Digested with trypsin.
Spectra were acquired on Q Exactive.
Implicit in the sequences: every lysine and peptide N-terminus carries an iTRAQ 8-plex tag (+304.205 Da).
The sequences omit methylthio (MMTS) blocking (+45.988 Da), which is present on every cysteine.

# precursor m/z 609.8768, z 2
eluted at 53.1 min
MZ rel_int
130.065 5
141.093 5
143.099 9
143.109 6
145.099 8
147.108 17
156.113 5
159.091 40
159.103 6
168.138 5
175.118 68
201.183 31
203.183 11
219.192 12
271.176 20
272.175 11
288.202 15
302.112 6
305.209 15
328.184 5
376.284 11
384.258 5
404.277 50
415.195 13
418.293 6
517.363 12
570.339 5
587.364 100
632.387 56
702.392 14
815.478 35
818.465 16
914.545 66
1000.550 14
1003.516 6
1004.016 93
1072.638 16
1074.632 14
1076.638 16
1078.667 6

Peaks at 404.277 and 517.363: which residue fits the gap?
Measured gap 113.086 versus residue mass 113.084: a match to leucine or isoleucine (L/I).

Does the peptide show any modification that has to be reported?
No modifications to list.

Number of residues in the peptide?
7 residues in total.

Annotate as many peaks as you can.
159.091	imm. W
175.118	y1
271.176	y2-NH3
288.202	y2
302.112	int DW
305.209	cleaved tag
376.284	a1
384.258	y3-NH3
404.277	b1
415.195	int IDW
517.363	b2
570.339	y4-NH3
587.364	y4
632.387	b3
702.392	y5
815.478	y6
818.465	b4

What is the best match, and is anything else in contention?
{"VIDWILR": "confident"}

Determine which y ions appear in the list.
y1, y2, y4, y5 and y6.

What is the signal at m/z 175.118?
The annotation at m/z 175.118 is y1, which stands for the last residue (R), charge 1+.